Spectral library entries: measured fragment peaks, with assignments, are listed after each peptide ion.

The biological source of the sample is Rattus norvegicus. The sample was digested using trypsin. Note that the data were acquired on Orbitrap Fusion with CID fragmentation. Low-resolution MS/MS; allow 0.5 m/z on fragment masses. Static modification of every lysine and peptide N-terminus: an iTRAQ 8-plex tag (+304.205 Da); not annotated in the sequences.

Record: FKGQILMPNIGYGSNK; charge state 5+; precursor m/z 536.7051
<peaks>
[355.19,24]
[355.69,12]
[395.00,42]
[395.39,21]
[412.60,30]
[413.00,20]
[418.60,66]
[418.98,23]
[432.34,27]
[432.70,92]
[433.01,33]
[433.36,25]
[436.75,25]
[451.35,19] y1
[456.40,22]
[459.29,17]
[465.25,66]
[465.82,18]
[475.93,13]
[476.29,60]
[476.64,45]
[476.95,19]
[494.00,11]
[519.36,11]
[521.87,16]
[526.90,17]
[527.41,15]
[527.87,15]
[574.48,34]
[574.96,14]
[575.37,12]
[580.89,11]
[584.49,67]
[585.00,33]
[585.46,11]
[591.88,27] b5²⁺
[592.50,13]
[593.48,12]
[603.47,44]
[618.36,20]
[618.87,22]
[619.47,14]
[627.35,100] y9²⁺
[627.89,82]
[628.39,24]
[642.43,13]
[642.96,15]
[648.42,55] b6²⁺
[648.92,41]
[649.43,20]
[657.75,18]
[692.01,22]
[692.88,38] y10²⁺
[693.37,15]
[713.96,77] b7²⁺
[714.43,66]
[714.91,33]
[715.43,12]
[749.46,16] y11²⁺
[749.86,13]
[819.53,15] b9²⁺
[820.04,16]
[830.48,11]
[904.59,17] b11²⁺
</peaks>
Posterior probability: 99%

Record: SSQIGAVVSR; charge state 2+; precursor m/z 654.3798
<peaks>
[262.18,6] y2
[305.23,10]
[319.18,7]
[361.26,7] y3
[374.21,10]
[392.28,12] b1
[421.40,9]
[436.25,17]
[460.31,8] y4
[479.29,10] b2
[496.27,9]
[497.34,17]
[498.32,7]
[509.33,46]
[510.33,7]
[524.37,6]
[525.40,28]
[549.39,9]
[550.36,14]
[551.23,8]
[554.35,21]
[585.92,8]
[586.67,7]
[588.33,23] y6
[589.34,9]
[601.82,7]
[602.38,8]
[607.40,20] b3
[609.29,7]
[623.47,6]
[625.40,8]
[628.46,10]
[634.98,8]
[635.40,10]
[636.35,47]
[636.82,7]
[637.38,18]
[639.35,9]
[639.86,6]
[644.33,10]
[644.84,20]
[645.39,73] p-H2O²⁺
[645.88,60]
[646.39,18]
[646.80,6]
[647.11,7]
[701.38,11] y7
[720.39,10] b4
[829.52,8] y8
[848.43,8] b6
[916.55,26] y9
[917.56,15] y9 isotope
[947.62,15] b7
[985.57,7]
[1003.55,100]
[1004.55,47]
[1005.52,9]
[1046.58,8] b8
[1085.59,9]
[1086.61,9]
[1089.59,11]
[1159.65,20]
[1160.56,13]
[1165.69,12]
</peaks>
Posterior probability: 99%

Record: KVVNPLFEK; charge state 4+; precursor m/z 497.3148
<peaks>
[163.18,5]
[166.11,5]
[219.21,4]
[263.31,5]
[277.15,6]
[290.71,8] y2²⁺
[350.56,18]
[351.04,7]
[364.26,57] y3²⁺
[364.78,22]
[365.27,8]
[382.62,10]
[382.96,64]
[383.31,27]
[383.66,10]
[393.31,4]
[409.21,9]
[410.17,6]
[410.91,6]
[411.30,49]
[411.66,27]
[412.00,8]
[420.59,82] y4²⁺
[420.99,42]
[421.40,11]
[430.26,6]
[430.76,27]
[451.37,38] y1
[452.34,10] y1 isotope
[468.37,12] b3²⁺
[469.29,12]
[469.68,59] y5²⁺
[470.03,35]
[470.39,15]
[479.28,5]
[480.21,7]
[487.26,4]
[487.90,8]
[488.38,10]
[488.84,8]
[489.30,6]
[491.13,6]
[512.62,21]
[512.99,14]
[513.33,8]
[524.84,4]
[525.34,33] b4²⁺
[525.85,16]
[526.36,9]
[565.38,4]
[580.41,46] y2
[581.41,11] y2 isotope
[629.89,7]
[630.43,100] b6²⁺
[630.91,53]
[631.39,19]
[703.96,22] b7²⁺
[704.45,15]
[704.97,9]
[726.42,5]
[727.43,77] y3
[728.04,4]
[728.45,26]
[729.46,4]
</peaks>
Posterior probability: 99%